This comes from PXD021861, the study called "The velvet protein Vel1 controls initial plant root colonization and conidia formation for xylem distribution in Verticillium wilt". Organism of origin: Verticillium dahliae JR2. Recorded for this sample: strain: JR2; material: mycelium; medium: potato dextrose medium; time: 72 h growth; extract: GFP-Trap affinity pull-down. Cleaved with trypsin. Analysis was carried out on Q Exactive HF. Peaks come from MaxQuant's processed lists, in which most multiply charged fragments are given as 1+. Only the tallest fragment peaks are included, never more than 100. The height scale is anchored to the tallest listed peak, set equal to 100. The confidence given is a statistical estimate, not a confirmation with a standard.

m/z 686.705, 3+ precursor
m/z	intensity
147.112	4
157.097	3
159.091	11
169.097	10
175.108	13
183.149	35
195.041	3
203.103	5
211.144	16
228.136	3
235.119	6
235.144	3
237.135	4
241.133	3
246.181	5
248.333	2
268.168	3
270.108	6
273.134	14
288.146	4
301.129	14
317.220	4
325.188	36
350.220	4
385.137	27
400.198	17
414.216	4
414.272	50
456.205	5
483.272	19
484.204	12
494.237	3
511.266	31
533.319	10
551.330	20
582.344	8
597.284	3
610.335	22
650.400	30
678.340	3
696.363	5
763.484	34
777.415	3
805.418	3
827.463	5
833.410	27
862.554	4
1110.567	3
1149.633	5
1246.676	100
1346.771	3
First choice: TTPINWVPGDDVIVHPAVK (99%)
Mods: none
Calculated monoisotopic mass: 2057.0946 Da
Matched intensity: 82%
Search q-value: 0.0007
Protein match: Thioredoxin domain-containing protein (BJF96_g930, A0A2J8EDF3)
Location: 179-197
Organism: Verticillium dahliae
Observed mass: 2057.093 Da
Cleavage: one end was not made by the enzyme
Annotated peaks:
mz,ion
1246.676,y12+
414.272,y4+
325.188,PIN internal
183.149,PI-CO internal
763.484,y7+
511.266,PINW internal
650.400,y6+
385.137,PGDD internal
610.335,PINWV internal
551.330,y5+
400.198,NWV internal
211.144,PI internal
273.134,NW-CO internal
301.129,NW internal
175.108,a2+
484.204,PGDDV internal
159.091,imm. W
169.097,PA internal
270.108,PGD internal
235.119,HP internal
203.103,b2+
246.181,y2+
1149.633,y11+
237.135,VH internal
317.220,y3+
862.554,y8+
147.112,y1+
414.216,INW internal
350.220,IVH internal
268.168,PAV internal
228.136,IN internal